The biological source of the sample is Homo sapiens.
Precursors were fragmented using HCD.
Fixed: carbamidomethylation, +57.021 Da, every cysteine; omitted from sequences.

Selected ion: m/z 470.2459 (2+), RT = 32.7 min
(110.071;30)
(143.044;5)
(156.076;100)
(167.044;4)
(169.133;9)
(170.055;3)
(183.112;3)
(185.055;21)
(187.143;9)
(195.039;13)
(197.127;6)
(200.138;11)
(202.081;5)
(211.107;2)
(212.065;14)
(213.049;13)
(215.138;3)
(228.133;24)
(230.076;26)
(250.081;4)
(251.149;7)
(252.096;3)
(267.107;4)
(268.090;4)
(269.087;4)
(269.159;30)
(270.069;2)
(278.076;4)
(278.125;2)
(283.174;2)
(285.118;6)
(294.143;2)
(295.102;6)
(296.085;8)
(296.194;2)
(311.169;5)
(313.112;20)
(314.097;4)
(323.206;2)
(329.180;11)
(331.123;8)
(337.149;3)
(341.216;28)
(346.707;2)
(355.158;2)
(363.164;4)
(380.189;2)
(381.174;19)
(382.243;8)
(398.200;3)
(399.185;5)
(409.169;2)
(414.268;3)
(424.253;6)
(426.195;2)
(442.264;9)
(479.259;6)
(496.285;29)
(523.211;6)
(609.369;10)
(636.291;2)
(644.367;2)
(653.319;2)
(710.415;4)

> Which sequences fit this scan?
{"DNTINLIH": 0.99}

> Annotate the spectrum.
110.071 is imm. H, 156.076 is y1+, 187.143 is int. TI-CO, 197.127 is int. TI-H2O, 200.138 is int. IN-CO, 202.081 is a2+, 212.065 is b2-H2O+, 213.049 is b2-NH3+, 215.138 is int. TI, 228.133 is int. IN, 230.076 is b2+, 251.149 is y2-H2O+, 269.159 is y2+, 311.169 is int. NTI-H2O, 313.112 is b3-H2O+, 314.097 is b3-NH3+, 329.180 is int. NTI, 331.123 is b3+, 341.216 is int. INL, 346.707 is y6-H2O++, 382.243 is y3+, 426.195 is b4-H2O+, 442.264 is int. TINL, 479.259 is y4-NH3+, 496.285 is y4+, 609.369 is y5+, 653.319 is b6-H2O+, 710.415 is y6+

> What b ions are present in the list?
b2 and b3.

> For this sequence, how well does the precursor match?
From the calculated m/z, 470.2483, an error of -5.2 ppm follows.

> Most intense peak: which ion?
That peak, m/z 156.076, is y1+: the last residue (H), charge 1+.